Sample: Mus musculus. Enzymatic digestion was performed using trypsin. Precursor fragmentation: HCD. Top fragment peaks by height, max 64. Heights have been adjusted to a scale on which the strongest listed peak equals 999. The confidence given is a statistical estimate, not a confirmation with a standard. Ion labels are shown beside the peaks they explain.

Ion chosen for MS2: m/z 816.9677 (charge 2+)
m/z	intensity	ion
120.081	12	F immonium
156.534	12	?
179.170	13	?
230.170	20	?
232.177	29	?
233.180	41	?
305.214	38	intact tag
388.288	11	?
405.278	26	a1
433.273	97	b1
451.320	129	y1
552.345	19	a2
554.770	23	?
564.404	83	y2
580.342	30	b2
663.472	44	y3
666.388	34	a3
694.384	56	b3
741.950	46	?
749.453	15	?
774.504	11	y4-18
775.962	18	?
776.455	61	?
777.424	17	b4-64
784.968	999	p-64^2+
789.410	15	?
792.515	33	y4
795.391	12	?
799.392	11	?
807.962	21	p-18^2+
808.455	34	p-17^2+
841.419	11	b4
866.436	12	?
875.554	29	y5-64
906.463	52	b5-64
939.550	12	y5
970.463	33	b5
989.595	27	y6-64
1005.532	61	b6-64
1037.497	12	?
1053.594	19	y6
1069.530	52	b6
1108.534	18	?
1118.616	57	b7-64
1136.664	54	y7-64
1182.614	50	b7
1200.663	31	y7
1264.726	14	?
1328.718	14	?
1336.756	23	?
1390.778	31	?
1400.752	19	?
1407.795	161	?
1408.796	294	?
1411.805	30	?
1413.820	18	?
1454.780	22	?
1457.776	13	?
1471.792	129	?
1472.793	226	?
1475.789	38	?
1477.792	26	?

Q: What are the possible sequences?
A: [+304.2071]-QFNM[+15.9949]EVLK[+304.2071] [confident]